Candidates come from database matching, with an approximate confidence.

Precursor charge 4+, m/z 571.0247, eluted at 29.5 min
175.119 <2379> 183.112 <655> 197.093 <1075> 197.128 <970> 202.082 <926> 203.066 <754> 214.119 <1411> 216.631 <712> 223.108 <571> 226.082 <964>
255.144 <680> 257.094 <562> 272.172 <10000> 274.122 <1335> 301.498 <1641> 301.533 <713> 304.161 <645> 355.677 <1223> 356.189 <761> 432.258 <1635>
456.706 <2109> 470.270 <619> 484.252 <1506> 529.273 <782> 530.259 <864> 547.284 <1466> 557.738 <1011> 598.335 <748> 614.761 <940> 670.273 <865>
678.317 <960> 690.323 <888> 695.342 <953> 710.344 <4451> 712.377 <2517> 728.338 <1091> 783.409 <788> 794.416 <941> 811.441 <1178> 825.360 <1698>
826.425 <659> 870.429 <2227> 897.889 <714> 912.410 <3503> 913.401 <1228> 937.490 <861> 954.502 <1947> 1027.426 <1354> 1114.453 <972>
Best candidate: VNQIRAEIENSDSDYDREK
Chance of being right: 99%
Mods: none
Theoretical neutral mass: 2280.0618 Da
Mass error: +3.4 ppm
Bond coverage: 10 of 18
Organism: Streptomyces peucetius
Observed mass: 2280.070 Da
Annotated peaks: b2-NH3 197.093 | NS internal 202.082 | SD internal 203.066 | b2 214.119 | y3++ 216.631 | y5++ 355.677 | y3 432.258 | y7++ 456.706 | IRAE internal 470.270 | y4-H2O 529.273 | y4-NH3 530.259 | y4 547.284 | y9++ 557.738 | y10++ 614.761 | y11-H2O++ 670.273 | y5 710.344 | b7-NH3 794.416 | b7 811.441 | y6 825.360 | y7 912.410 | y8 1027.426 | y9 1114.453

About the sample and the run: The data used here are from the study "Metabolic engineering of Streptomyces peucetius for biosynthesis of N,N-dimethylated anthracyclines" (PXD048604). In terms of species, the sample is from Streptomyces peucetius subsp. caesius. Cleaved with trypsin. Instrument: Q Exactive HF, HCD.